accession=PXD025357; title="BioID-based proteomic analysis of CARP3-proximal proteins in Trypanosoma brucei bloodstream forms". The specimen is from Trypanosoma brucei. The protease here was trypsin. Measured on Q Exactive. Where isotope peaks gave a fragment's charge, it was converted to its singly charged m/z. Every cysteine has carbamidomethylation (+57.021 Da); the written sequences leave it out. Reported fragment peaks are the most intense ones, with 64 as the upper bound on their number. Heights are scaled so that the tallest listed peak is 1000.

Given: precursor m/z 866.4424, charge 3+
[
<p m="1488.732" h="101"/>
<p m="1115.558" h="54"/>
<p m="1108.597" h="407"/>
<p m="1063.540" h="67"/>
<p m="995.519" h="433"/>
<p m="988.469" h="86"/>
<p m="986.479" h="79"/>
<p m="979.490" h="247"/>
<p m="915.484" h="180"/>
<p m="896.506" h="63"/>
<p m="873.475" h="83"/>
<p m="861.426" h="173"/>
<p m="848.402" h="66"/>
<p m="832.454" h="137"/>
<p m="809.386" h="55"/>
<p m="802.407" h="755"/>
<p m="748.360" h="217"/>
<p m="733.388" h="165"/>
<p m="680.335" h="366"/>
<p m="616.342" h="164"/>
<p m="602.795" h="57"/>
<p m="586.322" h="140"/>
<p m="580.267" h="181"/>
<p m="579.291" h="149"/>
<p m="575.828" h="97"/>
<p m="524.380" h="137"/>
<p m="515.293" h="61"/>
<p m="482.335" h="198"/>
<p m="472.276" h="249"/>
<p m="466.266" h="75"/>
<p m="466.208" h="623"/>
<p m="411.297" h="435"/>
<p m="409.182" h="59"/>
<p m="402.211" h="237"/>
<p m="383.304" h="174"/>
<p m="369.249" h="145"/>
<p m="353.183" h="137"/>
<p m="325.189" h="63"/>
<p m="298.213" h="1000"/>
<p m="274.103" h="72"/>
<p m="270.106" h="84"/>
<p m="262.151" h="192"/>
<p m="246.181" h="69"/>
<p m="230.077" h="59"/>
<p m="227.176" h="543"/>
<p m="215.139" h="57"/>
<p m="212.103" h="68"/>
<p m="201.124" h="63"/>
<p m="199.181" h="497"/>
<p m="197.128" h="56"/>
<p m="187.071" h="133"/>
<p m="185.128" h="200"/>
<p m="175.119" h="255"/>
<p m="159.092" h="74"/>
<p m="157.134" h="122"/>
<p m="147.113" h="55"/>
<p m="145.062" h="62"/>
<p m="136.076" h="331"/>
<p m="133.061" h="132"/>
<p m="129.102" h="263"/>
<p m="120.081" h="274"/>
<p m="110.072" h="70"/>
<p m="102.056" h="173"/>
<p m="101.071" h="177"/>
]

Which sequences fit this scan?
#1 HQAGWPAIASNADGIIYVFNPEVK, probability 0.99

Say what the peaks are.
101.071 Imm-Q
102.056 Imm-E
110.072 Imm-H
120.081 Imm-F
129.102 y1-H2O
136.076 Imm-Y
147.113 y1
159.092 Imm-W
246.181 y2
472.276 y4
580.267 b5
586.322 y5
602.795 b12²⁺
733.388 y6
748.360 b7
832.454 y7
861.426 b8
995.519 y8
1063.540 b20²⁺
1108.597 y9

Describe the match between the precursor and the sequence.
The calculated m/z comes out at 866.4431, for an error of -0.8 ppm.

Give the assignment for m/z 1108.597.
Peak m/z 1108.597 -> y9: the last 9 residues (IYVFNPEVK), charge 1+.

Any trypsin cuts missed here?
There are none.

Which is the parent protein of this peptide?
Intraflagellar transport protein 22 (IFT22, Q381A3), residues 80 to 103.